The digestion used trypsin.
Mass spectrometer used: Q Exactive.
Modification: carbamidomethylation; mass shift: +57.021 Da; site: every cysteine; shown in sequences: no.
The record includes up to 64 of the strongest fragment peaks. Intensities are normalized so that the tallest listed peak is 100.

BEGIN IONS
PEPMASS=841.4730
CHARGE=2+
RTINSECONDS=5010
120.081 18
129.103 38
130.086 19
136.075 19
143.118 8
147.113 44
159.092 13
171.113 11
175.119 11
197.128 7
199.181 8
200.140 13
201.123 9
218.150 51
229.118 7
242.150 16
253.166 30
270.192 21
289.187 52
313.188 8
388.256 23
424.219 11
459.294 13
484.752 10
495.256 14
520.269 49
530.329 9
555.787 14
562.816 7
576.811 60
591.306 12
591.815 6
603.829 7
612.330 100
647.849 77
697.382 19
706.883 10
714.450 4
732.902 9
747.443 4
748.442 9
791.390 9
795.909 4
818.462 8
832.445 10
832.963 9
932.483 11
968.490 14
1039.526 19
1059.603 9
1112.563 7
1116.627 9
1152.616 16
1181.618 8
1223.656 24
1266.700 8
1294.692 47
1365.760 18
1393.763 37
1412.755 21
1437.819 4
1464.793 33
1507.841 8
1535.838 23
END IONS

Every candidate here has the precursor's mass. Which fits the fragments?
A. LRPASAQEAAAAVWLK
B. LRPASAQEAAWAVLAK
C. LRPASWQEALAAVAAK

The answer is C, LRPASWQEALAAVAAK. Count the b and y ions that match: 5 for A, 10 for B and 25 for C.

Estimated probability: 99%
Identified fragments:
y1: 147.113
y2: 218.150
y3: 289.187
y4: 388.256
y5: 459.294
y6: 530.329
y8: 714.450
y14: 1412.755
y14(2+): 706.883
b2: 270.192
b8: 968.490
b8(2+): 484.752
b9: 1039.526
b9(2+): 520.269
b10: 1152.616
b10(2+): 576.811
b11: 1223.656
b11(2+): 612.330
b12: 1294.692
b12(2+): 647.849
b13: 1393.763
b13(2+): 697.382
b14: 1464.793
b14(2+): 732.902
b15: 1535.838
y1-H2O: 129.103
y1-NH3: 130.086
y2-H2O: 200.140
y2-NH3: 201.123
b2-NH3: 253.166
a12: 1266.700
a13: 1365.760
a15: 1507.841
p-NH3(2+): 832.963
int AV-CO: 143.118
int AV: 171.113
int AAV: 242.150
int AAVA: 313.188
imm. W: 159.092